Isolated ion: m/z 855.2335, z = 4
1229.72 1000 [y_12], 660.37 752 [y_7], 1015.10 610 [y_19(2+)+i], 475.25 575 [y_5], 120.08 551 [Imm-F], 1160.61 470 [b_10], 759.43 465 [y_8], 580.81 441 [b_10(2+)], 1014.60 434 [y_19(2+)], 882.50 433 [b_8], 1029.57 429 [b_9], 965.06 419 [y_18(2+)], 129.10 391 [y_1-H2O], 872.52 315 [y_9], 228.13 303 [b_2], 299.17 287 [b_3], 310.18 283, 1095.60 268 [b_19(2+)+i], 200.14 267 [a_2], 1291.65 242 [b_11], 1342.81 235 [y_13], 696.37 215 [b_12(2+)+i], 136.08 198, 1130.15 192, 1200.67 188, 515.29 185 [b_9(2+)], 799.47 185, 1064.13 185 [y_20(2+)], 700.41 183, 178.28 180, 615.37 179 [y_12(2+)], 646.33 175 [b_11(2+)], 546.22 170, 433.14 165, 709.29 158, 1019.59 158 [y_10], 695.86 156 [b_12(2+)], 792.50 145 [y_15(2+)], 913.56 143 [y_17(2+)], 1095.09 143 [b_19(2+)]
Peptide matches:
1. NLALKENVFMMVVCIELKIPLFLVGKPGSSK | 0.99
Mods: none | Molecular formula: C158H265N37O40S3 | Backbone bonds with an ion: 17 of 30 | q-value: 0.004 | Source protein: E3 ubiquitin-protein ligase RNF213 (RNF213, Q63HN8) | Protein's organism: Homo sapiens | Neutral mass: 3416.905 Da | Stretches of unproven order: N1-L2, L4-V8, I15-E16, L17-K18, P20-L21, G25-K26, P27-K31

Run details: Species: Homo sapiens. Experimental condition: strain: U2OS; material: cells; genotype: overexpression of TMEM55B-GFP; extract: GFP immunoprecipitation, gel bands. Protease: trypsin. Instrument: Orbitrap Fusion Lumos, HCD.